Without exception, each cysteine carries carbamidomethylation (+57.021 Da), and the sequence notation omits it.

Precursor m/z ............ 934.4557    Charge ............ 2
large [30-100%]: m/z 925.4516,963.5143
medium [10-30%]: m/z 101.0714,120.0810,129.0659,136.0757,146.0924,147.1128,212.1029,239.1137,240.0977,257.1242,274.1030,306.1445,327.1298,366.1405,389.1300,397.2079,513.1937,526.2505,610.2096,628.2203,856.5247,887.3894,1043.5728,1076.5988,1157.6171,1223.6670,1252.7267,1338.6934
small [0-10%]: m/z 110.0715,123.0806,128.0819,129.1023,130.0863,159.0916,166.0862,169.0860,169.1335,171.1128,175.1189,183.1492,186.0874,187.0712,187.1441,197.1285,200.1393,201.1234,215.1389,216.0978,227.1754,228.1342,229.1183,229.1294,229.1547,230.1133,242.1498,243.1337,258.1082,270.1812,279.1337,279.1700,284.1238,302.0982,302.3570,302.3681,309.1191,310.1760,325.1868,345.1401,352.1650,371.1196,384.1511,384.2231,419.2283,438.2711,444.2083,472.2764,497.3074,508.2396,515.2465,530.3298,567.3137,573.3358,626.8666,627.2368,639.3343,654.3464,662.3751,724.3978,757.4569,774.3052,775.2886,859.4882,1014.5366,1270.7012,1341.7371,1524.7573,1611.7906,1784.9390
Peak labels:
147.1128	y1
310.1760	y2
397.2079	y3
526.2505	y4
639.3343	y5
963.5143	y8
1076.5988	y9
1223.6670	y10
1338.6934	y11
1524.7573	y13
1611.7906	y14
257.1242	b2
129.1023	y1-H2O
130.0863	y1-NH3
508.2396	y4-H2O
239.1137	b2-H2O
240.0977	b2-NH3
327.1298	b3-NH3
384.1511	b4-NH3
513.1937	b5-NH3
627.2368	b6-H2O
628.2203	b6-NH3
774.3052	b7-H2O
775.2886	b7-NH3
887.3894	b8-H2O
101.0714	a1
229.1294	a2
925.4516	p-H2O^2+
187.0712	int GE
200.1393	int NL-CO
212.1029	int PN
215.1389	int IE-CO
216.0978	int QS
227.1754	int LI
228.1342	int NL
243.1337	int IE
274.1030	int SGE
302.0982	int GED
325.1868	int LPN
389.1300	int SGED
438.2711	int LPNL
567.3137	int PNLIE
654.3464	int PNLIES
120.0810	immonium F
136.0757	immonium Y
Top hit: QQSGEDFLPNLIESYK (prob. 0.99)
PTMs: none | Formula: C83H126N20O29 | Theoretical neutral mass: 1866.9000 Da | Mass error: -1.7 ppm | Measured neutral mass: 1866.897 Da | Residues whose order the peaks leave open: G4-E5, P9-L11

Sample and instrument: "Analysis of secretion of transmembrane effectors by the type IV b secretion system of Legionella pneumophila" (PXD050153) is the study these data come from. The sample was obtained from Legionella pneumophila. Cleaved with trypsin. For these measurements the instrument was Q Exactive and fragmentation was done by HCD.